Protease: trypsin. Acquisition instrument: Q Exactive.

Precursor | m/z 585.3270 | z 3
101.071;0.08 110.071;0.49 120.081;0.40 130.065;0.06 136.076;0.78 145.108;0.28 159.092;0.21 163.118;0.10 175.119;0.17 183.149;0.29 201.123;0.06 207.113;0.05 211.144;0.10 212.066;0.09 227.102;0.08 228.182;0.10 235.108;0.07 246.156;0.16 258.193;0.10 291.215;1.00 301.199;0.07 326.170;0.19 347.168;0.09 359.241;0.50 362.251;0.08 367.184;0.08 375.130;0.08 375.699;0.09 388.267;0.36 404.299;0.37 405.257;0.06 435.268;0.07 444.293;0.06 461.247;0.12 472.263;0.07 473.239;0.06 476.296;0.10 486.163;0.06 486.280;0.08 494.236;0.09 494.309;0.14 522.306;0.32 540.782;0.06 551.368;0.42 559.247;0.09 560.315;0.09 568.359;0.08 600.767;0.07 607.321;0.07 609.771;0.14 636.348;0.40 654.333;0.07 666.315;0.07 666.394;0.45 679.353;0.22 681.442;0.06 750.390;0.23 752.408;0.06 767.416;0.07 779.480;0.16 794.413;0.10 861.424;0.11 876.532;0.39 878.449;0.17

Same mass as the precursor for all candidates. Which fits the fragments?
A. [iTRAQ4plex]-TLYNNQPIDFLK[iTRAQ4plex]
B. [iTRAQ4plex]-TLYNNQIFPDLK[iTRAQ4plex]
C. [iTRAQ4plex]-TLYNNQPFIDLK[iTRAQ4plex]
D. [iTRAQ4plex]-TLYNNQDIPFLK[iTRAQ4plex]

Choose A, [iTRAQ4plex]-TLYNNQPIDFLK[iTRAQ4plex].

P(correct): 0.99
What each peak is: 291.215: y_1 +K[iTRAQ4plex], 404.299: y_2 +L, 551.368: y_3 +F, 666.394: y_4 +D, 779.480: y_5 +I, 876.532: y_6 +P, 246.156: b_1 +[iTRAQ4plex]-T, 359.241: b_2 +L, 522.306: b_3 +Y, 636.348: b_4 +N, 750.390: b_5 +N, 878.449: b_6 +Q, 861.424: b_6-NH3, 494.309: a_3, 183.149: internal PI-CO, 211.144: internal PI, 326.170: internal PID, 473.239: internal PIDF, 101.071: imm(Q), 120.081: imm(F), 136.076: imm(Y), 145.108: tag ion